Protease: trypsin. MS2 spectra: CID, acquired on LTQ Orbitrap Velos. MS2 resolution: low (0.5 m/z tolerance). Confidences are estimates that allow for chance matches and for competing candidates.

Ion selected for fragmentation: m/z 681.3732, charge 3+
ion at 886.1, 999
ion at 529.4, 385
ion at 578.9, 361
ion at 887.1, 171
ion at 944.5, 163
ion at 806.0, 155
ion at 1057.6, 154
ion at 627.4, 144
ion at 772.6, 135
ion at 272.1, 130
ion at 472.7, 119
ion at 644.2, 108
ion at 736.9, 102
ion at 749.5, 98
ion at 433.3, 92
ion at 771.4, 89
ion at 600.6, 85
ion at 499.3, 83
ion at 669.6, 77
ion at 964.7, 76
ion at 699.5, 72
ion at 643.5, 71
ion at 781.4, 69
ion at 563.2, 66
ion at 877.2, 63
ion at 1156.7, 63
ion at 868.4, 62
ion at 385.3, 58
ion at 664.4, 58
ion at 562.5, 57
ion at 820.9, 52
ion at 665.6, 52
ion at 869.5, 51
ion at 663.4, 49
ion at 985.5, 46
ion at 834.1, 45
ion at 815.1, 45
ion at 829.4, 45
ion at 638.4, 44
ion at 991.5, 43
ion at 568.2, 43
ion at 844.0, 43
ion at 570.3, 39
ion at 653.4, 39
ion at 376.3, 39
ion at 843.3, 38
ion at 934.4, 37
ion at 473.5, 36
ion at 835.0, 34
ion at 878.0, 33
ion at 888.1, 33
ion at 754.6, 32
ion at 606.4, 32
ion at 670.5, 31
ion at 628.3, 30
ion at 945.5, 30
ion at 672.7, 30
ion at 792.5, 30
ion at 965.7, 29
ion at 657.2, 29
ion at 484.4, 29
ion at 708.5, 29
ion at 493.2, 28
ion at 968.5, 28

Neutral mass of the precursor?
The calculation (m/z − 1.00728) × 3 returns 2041.098 Da.

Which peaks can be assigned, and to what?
{"272.1": "y2", "385.3": "y3", "472.7": "b5++", "493.2": "y10++", "499.3": "y4", "529.4": "b6++", "570.3": "y5", "578.9": "b7++", "627.4": "y6", "628.3": "y6 iso1", "708.5": "b10++", "736.9": "b11++", "771.4": "y8", "772.6": "b12++", "781.4": "b4", "829.4": "b13++", "868.4": "y9-H2O", "886.1": "b14++", "944.5": "b5", "945.5": "b5 iso1", "968.5": "y10-NH3", "985.5": "y10", "1057.6": "b6", "1156.7": "b7"}

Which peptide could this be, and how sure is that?
[+229.1629]-LPC[+125.0477]IYLVDSGGANLPR, probability 0.99